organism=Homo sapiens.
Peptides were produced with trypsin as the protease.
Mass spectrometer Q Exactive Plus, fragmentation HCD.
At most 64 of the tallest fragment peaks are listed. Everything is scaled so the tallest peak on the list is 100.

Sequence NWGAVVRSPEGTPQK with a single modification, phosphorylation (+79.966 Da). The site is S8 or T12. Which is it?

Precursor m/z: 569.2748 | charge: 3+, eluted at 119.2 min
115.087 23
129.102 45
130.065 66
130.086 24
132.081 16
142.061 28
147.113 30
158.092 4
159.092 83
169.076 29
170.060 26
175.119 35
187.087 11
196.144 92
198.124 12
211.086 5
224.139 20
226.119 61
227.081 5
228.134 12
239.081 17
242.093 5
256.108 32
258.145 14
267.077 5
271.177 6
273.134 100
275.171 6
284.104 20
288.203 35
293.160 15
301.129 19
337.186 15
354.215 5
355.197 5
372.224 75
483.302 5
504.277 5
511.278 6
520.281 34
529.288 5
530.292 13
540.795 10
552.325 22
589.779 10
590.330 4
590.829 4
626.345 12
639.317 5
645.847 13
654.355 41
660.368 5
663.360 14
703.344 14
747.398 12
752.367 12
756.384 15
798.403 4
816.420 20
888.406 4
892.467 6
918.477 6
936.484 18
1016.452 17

S8 bears the modification, and the peptide is NWGAVVRS(ph)PEGTPQK. It is S8, and not T12, that fits y5 at 530.292 and y7 at 756.384.

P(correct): 99%
Labelled peaks: [(273.13, "a2"), (159.09, "immonium W"), (372.22, "y3"), (129.10, "y1-H2O"), (654.36, "y13-H3PO4++"), (147.11, "y1"), (130.09, "y1-NH3"), (284.10, "b2-NH3"), (301.13, "b2"), (756.38, "y7"), (258.15, "y2-NH3"), (703.34, "y13++"), (530.29, "y5"), (228.13, "y4-H2O++"), (747.40, "y14-H3PO4++"), (589.78, "y10++"), (540.80, "y10-H3PO4++"), (275.17, "y2"), (354.22, "y3-H2O"), (639.32, "y11++"), (355.20, "y3-NH3"), (590.33, "y11-H3PO4++"), (590.83, "y11-H3PO4++ isotope")]